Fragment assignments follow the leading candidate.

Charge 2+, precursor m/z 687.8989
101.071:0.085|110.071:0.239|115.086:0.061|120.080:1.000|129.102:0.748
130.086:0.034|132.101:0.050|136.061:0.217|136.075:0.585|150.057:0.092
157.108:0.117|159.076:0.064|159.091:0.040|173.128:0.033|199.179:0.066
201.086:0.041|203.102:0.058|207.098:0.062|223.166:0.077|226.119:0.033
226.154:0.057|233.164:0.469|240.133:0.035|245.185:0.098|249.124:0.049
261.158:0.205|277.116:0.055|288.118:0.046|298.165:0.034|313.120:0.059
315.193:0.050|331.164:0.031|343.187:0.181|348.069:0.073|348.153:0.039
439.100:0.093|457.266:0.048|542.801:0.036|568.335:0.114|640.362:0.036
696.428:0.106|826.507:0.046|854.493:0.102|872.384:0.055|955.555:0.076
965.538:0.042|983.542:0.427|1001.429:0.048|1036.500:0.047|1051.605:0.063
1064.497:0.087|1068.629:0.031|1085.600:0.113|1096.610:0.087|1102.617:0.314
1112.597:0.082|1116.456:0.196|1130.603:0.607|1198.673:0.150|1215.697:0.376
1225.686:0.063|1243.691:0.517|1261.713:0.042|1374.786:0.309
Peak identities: 120.080: imm F | 1130.603: b9 | 1243.691: b10 | 983.542: b8 | 1215.697: a10 | 1102.617: a9 | 1374.786: precursor | 343.187: b2 | 568.335: b4 | 696.428: b5 | 854.493: b7 | 245.185: y2 | 1112.597: b9-H2O | 1225.686: b10-H2O | 315.193: a2 | 132.101: y1 | 288.118: internal SAE | 826.507: a7 | 159.091: imm W | 348.153: internal AEF
Possible identities:
1. RWPKKSAEFLL 99%
Modified residues: none | Molecular formula: C66H103N17O15 | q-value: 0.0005 | Protein match: Large ribosomal subunit protein uL22 (RPL17, P18621) | Species: Homo sapiens | Measured neutral mass: 1373.783 Da | Order not shown by the fragments: R1-W2, P3-K4, S6-A7

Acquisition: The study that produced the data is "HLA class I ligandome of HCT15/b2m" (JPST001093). Taxonomy: Homo sapiens. Protease: none. Acquisition was done on Q Exactive.